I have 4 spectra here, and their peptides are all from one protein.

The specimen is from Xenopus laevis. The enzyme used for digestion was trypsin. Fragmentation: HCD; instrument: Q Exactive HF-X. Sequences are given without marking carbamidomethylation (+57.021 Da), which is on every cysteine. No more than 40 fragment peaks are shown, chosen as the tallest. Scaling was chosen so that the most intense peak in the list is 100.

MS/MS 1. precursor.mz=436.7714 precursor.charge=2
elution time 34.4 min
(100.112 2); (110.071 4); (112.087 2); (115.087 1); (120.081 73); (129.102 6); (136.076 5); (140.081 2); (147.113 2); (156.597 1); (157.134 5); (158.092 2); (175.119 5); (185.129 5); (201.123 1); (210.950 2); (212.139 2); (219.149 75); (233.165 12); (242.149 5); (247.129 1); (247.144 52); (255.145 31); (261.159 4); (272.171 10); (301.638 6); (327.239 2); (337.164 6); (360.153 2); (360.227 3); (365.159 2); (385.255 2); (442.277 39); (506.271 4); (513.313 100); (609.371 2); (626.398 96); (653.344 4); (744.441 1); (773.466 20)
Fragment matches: y1 +R 175.12, y2 +P 272.17, y3 +L 385.26, y4 +G 442.28, y5 +A 513.31, y6 +I 626.40, y7 +F 773.47, b2 +VF 247.14, b3 +I 360.23, y1-NH3 158.09, y2-NH3 255.15, y6-NH3 609.37, a2 219.15, int. IA-CO 157.13, int. IA 185.13, int. FI-CO 233.17, int. IAG 242.15, int. FI 261.16, immonium R-NH3 112.09, immonium F 120.08
Candidate: VFIAGLPR - confident, 99%

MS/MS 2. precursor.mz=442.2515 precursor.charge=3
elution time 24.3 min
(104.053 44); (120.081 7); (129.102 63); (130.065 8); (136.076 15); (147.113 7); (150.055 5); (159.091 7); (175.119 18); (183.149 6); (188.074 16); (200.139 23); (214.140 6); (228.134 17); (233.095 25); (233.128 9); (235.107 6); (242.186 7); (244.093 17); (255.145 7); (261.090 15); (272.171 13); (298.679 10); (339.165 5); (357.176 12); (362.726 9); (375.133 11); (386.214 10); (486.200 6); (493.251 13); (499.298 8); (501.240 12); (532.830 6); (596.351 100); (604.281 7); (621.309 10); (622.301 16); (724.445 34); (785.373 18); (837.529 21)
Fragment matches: y1 +R 175.12, y2 +P 272.17, y3 +N 386.21, y4 +I 499.30, y5 +P 596.35, y5²⁺ 298.68, y6 +K 724.45, y6²⁺ 362.73, y7 +I 837.53, y9²⁺ +NI 532.83, b2 +ME 261.09, b3 +N 375.13, y2-NH3 255.15, a2 233.10, int. NI-CO 200.14, int. NI 228.13, int. IK 242.19, int. EN 244.09, int. ENI-H2O 339.17, int. ENI 357.18, immonium M 104.05
Candidate: MENIIKPINPR - confident, 99%

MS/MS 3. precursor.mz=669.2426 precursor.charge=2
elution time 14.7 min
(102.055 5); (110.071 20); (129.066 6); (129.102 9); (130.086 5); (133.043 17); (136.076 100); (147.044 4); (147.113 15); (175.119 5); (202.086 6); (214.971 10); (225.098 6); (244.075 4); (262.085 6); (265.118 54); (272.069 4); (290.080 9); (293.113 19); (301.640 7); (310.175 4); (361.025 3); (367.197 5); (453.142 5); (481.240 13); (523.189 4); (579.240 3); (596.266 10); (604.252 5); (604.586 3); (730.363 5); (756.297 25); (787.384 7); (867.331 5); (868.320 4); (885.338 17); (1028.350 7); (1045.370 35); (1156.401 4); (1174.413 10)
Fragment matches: y1 +K 147.11, y2 +Y 310.18, y3 +G 367.20, y4 +N 481.24, y5 +D 596.27, y6 +C 756.30, y7 +E 885.34, y8 +C 1045.37, y8²⁺ 523.19, y9 +E 1174.41, b2 +YE 293.11, b3 +C 453.14, y1-H2O 129.10, y1-NH3 130.09, y5-NH3 579.24, y7-H2O 867.33, y7-NH3 868.32, y8-NH3 1028.35, y9-H2O 1156.40, a2 265.12, int. EC-CO 262.09, int. EC-H2O 272.07, int. EC 290.08, immonium E 102.06, immonium C(cam) 133.04, immonium Y 136.08
Candidate: YECECDNGYK - confident, 99%

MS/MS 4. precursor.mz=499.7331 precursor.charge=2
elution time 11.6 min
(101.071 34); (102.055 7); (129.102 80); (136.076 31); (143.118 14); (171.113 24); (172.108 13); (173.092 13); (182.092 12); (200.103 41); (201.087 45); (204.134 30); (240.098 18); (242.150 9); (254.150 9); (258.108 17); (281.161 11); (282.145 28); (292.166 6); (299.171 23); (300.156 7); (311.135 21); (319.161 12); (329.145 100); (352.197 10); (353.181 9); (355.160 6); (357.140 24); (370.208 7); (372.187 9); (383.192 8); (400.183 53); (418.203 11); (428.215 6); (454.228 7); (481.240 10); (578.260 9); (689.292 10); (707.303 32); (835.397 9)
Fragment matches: y2 +GK 204.13, y3 +D 319.16, y5 +CV 578.26, y6 +E 707.30, y7 +K 835.40, y7²⁺ 418.20, b2 +YK 292.17, y1-H2O 129.10, y6-H2O 689.29, immonium E 102.06, immonium Y 136.08
Candidate: YKECVDGK - confident, 99%

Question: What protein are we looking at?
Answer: Vitamin K-dependent protein S (pros1.L, A0A8J0UCB6).

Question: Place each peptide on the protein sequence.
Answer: YKECVDGK (177-184), YECECDNGYK (270-279), VFIAGLPR (472-479), MENIIKPINPR (481-491).

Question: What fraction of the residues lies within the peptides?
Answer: They cover 5% of the protein, 37 of its 717 residues.